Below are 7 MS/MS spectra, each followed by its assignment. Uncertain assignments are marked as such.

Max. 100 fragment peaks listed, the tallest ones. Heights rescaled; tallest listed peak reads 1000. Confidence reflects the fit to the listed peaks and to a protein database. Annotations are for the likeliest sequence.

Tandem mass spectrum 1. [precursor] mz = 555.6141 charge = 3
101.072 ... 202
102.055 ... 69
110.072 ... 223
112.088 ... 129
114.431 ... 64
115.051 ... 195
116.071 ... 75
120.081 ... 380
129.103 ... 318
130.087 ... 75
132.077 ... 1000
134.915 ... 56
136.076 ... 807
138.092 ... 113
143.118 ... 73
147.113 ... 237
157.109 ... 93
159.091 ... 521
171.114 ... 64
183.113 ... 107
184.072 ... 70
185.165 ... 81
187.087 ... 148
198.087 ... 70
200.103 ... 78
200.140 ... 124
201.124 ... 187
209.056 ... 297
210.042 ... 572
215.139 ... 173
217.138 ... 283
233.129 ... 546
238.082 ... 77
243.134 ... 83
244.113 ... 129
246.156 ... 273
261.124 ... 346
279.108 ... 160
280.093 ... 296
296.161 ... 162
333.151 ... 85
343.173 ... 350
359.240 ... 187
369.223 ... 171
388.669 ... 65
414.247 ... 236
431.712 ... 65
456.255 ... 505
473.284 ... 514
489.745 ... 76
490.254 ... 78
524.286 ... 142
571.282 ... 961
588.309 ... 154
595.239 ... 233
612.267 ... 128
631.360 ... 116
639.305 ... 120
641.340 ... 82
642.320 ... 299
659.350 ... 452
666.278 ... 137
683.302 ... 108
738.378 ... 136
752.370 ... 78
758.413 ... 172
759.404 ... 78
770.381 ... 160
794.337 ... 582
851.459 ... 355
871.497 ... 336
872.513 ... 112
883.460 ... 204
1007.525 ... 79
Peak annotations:
imm(Q): 101.072
imm(R-NH3): 112.088
y1-H2O: 157.109
y2: 246.156
b3: 343.173
y3: 359.240
b7-H2O^2: 388.669
b4: 456.255
y4: 473.284
y5-NH3: 571.282
y5: 588.309
b5: 595.239
y6-H2O: 641.340
y6-NH3: 642.320
y6: 659.350
b6: 666.278
y7: 758.413
b7: 794.337
y8: 871.497
Possible sequences:
1) RADLDAQLVADNIAR with an aluminium ion in place of three protons (+23.958 Da) (unlocalised), 0.90
Protein match: Small ribosomal subunit protein uS3 (rpsC, P21465)

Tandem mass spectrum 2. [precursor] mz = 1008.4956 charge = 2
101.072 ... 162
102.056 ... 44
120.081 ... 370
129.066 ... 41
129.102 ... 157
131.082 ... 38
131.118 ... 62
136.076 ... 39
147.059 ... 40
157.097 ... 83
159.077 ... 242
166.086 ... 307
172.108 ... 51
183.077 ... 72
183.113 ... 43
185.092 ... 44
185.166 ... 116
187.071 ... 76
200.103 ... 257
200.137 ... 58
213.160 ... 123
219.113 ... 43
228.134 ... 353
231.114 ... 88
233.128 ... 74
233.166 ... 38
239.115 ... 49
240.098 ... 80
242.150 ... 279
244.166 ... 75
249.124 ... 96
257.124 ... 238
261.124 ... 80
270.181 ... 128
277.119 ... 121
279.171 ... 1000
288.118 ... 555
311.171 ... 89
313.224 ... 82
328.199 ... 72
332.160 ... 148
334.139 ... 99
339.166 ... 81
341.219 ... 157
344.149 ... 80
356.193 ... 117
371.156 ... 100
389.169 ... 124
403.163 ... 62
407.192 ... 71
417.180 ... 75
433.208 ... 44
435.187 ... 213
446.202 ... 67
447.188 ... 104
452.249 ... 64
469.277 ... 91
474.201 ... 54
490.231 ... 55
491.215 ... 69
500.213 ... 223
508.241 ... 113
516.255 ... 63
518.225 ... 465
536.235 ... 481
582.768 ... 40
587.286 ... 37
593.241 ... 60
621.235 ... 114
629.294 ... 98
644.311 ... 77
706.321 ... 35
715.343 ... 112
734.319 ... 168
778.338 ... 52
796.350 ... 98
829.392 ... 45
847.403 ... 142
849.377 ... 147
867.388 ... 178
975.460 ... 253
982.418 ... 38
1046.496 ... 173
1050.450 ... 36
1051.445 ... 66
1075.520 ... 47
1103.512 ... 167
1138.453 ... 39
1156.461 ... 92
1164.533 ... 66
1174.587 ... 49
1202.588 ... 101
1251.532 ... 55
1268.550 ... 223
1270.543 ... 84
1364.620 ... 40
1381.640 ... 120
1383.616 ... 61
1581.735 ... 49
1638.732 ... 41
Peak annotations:
imm(Q): 101.072
imm(E): 102.056
imm(F): 120.081
a2: 131.082
imm(Y): 136.076
b2: 159.077
y1: 166.086
int AGV: 228.134
int QAG: 257.124
int GVL: 270.181
y2: 279.171
b3: 288.118
int PYA: 332.160
int GEF: 334.139
int AGVL: 341.219
int QAGV: 356.193
int N[+0.9840]C[+71.0371]I: 403.163
a4: 407.192
b4-H2O: 417.180
int TPYA: 433.208
b4: 435.187
int PYAN[+0.9840]: 447.188
int AN[+0.9840]C[+71.0371]I: 474.201
a5: 508.241
b5-H2O: 518.225
b5: 536.235
int PYAN[+0.9840]C[+71.0371]: 621.235
int PYAN[+0.9840]C[+71.0371]I: 734.319
b7-H2O: 778.338
b7: 796.350
b8-H2O: 849.377
b8: 867.388
b9: 982.418
b10-H2O: 1138.453
b10: 1156.461
b11-H2O: 1251.532
b12-H2O: 1364.620
b14: 1581.735
b15: 1638.732
Possible sequences:
1) TGEFTPYAN[+0.9840]C[+71.0371]ILQAGVLF, 0.75
2) TGEFTPYANC[+71.0371]ILQ[+0.9840]AGVLF, 0.15
Protein match: D-ribose pyranase (rbsD, P36946)

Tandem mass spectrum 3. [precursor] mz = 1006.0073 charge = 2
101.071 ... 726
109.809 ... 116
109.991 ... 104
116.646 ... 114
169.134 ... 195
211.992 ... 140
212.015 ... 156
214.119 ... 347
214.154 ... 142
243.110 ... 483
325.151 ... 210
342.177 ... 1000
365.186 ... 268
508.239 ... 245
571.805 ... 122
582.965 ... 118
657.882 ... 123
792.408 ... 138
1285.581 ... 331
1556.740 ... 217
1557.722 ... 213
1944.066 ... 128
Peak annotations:
imm(Q): 101.071
b2: 214.119
int NQ: 243.110
b3-NH3: 325.151
b3: 342.177
y3: 365.186
y4: 508.239
y11: 1285.581
y14: 1556.740
Possible sequences:
1) VNQIGTLTETFDAIE(+14.02)M(+15.99)AK, 0.35

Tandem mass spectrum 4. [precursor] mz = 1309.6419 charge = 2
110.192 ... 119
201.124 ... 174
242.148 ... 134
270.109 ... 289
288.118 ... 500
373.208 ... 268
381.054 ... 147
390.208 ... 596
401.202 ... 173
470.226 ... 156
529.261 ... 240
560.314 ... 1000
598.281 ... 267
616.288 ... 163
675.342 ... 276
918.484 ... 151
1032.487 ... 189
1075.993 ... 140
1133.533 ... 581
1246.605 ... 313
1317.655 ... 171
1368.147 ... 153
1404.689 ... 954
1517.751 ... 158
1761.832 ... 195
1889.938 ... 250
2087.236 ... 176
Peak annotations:
int SI: 201.124
int LQ: 242.148
b3-H2O: 270.109
b3: 288.118
a4: 373.208
y3: 390.208
b4: 401.202
b5: 529.261
y5: 560.314
b6-H2O: 598.281
b6: 616.288
y6: 675.342
y9: 1032.487
y10: 1133.533
y11: 1246.605
y12: 1317.655
y13: 1404.689
y14: 1517.751
y16: 1761.832
Possible sequences:
1) ATDLQSIQDEISALTDEIDGISNR(+14.02), 0.85
Calculated monoisotopic mass: 2617.2719 Da
Mass error: -1.0 ppm
Protein match: Flagellin (hag, P02968)

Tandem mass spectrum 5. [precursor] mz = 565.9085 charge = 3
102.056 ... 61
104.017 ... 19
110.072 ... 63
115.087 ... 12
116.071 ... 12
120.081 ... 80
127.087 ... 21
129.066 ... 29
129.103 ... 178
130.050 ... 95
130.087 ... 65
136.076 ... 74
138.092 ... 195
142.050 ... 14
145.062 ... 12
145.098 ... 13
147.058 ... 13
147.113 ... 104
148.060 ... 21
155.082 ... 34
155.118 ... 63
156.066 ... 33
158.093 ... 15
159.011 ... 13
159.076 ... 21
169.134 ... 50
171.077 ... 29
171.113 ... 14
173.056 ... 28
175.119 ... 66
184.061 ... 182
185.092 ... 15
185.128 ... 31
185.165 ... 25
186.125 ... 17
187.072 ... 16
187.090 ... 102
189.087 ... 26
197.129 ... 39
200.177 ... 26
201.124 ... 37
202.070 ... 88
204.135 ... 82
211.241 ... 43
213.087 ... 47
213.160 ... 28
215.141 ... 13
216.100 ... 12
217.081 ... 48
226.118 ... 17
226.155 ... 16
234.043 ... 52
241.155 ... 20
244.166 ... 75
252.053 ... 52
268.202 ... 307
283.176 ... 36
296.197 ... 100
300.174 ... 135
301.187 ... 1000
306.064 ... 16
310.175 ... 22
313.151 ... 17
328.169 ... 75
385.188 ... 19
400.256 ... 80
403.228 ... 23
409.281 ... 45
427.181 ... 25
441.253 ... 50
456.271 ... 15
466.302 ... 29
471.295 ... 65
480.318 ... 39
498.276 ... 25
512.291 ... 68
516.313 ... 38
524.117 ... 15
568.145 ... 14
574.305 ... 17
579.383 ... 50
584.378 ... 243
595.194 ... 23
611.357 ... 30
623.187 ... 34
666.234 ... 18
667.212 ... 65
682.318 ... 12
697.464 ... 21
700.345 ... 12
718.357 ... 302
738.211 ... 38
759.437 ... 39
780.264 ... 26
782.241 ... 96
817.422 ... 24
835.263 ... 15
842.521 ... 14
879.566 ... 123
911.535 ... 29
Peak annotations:
y1-H2O: 129.103
y1-NH3: 130.087
y1: 147.113
a2: 189.087
b2: 217.081
y2-H2O: 226.155
y2: 244.166
y3-H2O: 283.176
y3: 301.187
y4: 400.256
int PDVD: 427.181
b5: 568.145
y5: 574.305
b6: 667.212
y7-H2O: 700.345
y7: 718.357
b7: 782.241
y8: 817.422
Possible sequences:
1) TDDPDVDPVGSC(+71.04)VGPK and an aluminium ion in place of three protons (+23.958 Da), position not fixed by the fragments, 0.40

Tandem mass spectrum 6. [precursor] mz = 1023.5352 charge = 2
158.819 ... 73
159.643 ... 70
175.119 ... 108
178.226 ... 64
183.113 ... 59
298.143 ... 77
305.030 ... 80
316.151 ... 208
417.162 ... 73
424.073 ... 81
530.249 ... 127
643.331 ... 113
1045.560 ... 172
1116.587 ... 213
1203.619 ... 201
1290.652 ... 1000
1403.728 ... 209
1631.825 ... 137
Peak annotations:
y1: 175.119
b2-H2O: 183.113
b3-H2O: 298.143
b3: 316.151
int SDVD: 417.162
b5: 530.249
b6: 643.331
y9: 1045.560
y10: 1116.587
y11: 1203.619
y12: 1290.652
y13: 1403.728
y15: 1631.825
Possible sequences:
1) LSDVDLLSSAE(+14.02)TAALLEER, 0.30
2) LSDVDLLSSAETAALLE(+14.02)ER, 0.30
3) LSDVDLLSSAETAALLEE(+14.02)R, 0.30
Protein match: Surfactin synthase subunit 2 (srfAB, Q04747)

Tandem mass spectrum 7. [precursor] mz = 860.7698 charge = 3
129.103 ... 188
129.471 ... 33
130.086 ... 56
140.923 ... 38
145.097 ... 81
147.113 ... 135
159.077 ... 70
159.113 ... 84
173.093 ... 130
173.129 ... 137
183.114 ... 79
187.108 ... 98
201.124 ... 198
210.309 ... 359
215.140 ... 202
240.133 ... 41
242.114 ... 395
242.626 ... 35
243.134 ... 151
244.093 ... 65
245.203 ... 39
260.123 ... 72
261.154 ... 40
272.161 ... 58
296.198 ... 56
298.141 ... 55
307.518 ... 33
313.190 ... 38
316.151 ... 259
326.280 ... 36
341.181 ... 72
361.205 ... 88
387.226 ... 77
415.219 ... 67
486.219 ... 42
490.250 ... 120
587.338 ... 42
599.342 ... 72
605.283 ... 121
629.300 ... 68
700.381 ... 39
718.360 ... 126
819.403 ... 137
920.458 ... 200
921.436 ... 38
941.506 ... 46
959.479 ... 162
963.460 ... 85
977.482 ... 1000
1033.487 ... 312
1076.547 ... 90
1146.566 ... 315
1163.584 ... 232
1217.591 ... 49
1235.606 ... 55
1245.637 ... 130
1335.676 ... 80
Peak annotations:
y1-H2O: 129.103
y1-NH3: 130.086
int TA-CO: 145.097
y1: 147.113
int AS: 159.077
int SV-CO: 159.113
int TA: 173.093
a2: 173.129
b2-H2O: 183.114
int SV: 187.108
b2: 201.124
int TL: 215.140
int TAS-H2O: 242.114
int EL: 243.134
int TAS: 260.123
y2-H2O: 272.161
b3-H2O: 298.141
b3: 316.151
y3: 361.205
a4: 387.226
b4: 415.219
y4: 490.250
y5: 605.283
b6-H2O: 629.300
y6: 718.360
y7: 819.403
y8: 920.458
y9-H2O: 959.479
y9: 977.482
b9: 1033.487
y10: 1076.547
b10: 1146.566
y11: 1163.584
b23^2: 1217.591
b11: 1245.637
y13: 1335.676
Possible sequences:
1) ISDVMTKEELVTASVGTTLDEAE(+14.02)K, 0.90
Calculated monoisotopic mass: 2579.2888 Da
Mass error: -0.5 ppm
Protein match: Inosine-5'-monophosphate dehydrogenase (guaB, P21879)

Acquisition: The sample is from Bacillus subtilis subsp. subtilis str. 168. Protease for the digest: trypsin. Measurements were performed with Q Exactive as the instrument.